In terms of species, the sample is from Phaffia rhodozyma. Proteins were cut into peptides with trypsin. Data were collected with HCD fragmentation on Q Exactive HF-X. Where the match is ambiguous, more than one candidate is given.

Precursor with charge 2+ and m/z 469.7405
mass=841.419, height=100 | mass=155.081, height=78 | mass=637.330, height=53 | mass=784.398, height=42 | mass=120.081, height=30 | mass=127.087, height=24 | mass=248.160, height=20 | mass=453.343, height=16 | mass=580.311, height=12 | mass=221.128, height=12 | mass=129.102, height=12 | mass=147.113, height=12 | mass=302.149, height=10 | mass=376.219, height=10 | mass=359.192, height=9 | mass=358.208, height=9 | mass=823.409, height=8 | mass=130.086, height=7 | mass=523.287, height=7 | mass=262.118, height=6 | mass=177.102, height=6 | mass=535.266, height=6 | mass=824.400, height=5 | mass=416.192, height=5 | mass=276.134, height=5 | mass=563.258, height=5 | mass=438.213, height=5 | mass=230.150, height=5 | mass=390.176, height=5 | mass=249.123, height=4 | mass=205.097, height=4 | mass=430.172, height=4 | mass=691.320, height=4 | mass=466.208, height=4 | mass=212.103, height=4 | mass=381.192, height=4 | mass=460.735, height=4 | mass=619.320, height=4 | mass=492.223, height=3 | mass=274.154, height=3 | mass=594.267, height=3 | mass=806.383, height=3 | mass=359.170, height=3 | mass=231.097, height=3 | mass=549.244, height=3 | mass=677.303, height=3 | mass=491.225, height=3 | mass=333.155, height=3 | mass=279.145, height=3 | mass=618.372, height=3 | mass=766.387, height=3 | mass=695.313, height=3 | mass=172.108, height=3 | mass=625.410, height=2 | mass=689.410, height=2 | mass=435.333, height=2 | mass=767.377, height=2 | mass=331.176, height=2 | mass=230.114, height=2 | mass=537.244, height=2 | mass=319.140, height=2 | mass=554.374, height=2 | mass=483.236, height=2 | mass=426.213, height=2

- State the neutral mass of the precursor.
  Taking the proton mass 1.00728 off the m/z and then multiplying by 2 gives 937.466 Da.

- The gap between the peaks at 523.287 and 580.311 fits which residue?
  The gap amounts to 57.024; the matching residue is glycine (G) at residue mass 57.021.

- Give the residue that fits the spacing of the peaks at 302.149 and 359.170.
  The gap equals 57.021 and corresponds to glycine (G), which has a residue mass of 57.021.

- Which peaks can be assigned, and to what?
  imm F at 120.081; a2 at 127.087; y1-H2O at 129.102; y1-NH3 at 130.086; y1 at 147.113; b2 at 155.081; int(GF-CO) at 177.102; int(GF) at 205.097; int(QT-H2O) at 212.103; int(QT) at 230.114; y2-H2O at 230.150; y2 at 248.160; int(GFG) at 262.118; a3 at 274.154; int(FQ) at 276.134; b3 at 302.149; int(GFGG) at 319.140; a4 at 331.176; int(GFQ) at 333.155; y3-H2O at 358.208; b4 at 359.170; y3-NH3 at 359.192; y3 at 376.219; int(GGFQ) at 390.176; b5 at 416.192; prec-H2O++ at 460.735; y4 at 523.287; a6 at 535.266; b6 at 563.258; y5 at 580.311; y6-H2O at 619.320; y6 at 637.330; b7 at 691.320; y7-H2O at 766.387; y7-NH3 at 767.377; y7 at 784.398; y8-H2O at 823.409; y8-NH3 at 824.400; y8 at 841.419

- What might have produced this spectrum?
  PGFGGFQTK, 0.99

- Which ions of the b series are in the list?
  b2, b3, b4, b5, b6 and b7.

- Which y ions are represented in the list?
  y1, y2, y3, y4, y5, y6, y7 and y8.